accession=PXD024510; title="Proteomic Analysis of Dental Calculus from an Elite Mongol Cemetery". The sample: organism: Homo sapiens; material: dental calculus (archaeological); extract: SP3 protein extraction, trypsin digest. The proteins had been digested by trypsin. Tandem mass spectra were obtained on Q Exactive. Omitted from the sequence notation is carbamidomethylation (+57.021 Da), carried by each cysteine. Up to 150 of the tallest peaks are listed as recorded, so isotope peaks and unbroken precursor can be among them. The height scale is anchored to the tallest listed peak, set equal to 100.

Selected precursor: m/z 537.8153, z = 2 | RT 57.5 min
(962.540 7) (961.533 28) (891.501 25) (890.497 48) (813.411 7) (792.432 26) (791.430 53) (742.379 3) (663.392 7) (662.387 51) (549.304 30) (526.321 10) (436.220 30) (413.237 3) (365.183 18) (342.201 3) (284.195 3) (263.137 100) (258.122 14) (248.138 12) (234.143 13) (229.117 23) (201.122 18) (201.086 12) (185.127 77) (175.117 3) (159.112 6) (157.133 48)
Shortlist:
* LAVELLAMSK: 65%
* IAVELLAMSK: 30%
Leucine and isoleucine cannot be told apart here.
Measured neutral mass: 1073.616 Da
Ions assigned, taking the likeliest candidate:
m/z 234.143: y2
m/z 365.183: y3
m/z 436.220: y4
m/z 549.304: y5
m/z 662.387: y6
m/z 791.430: y7
m/z 890.497: y8
m/z 961.533: y9
m/z 185.127: b2
m/z 284.195: b3
m/z 413.237: b4
m/z 526.321: b5
m/z 157.133: a2
m/z 201.122: internal VE-CO
m/z 229.117: internal VE
m/z 342.201: internal VEL
m/z 663.392: y6 M+1
m/z 792.432: y7 M+1
m/z 891.501: y8 M+1
m/z 962.540: y9 M+1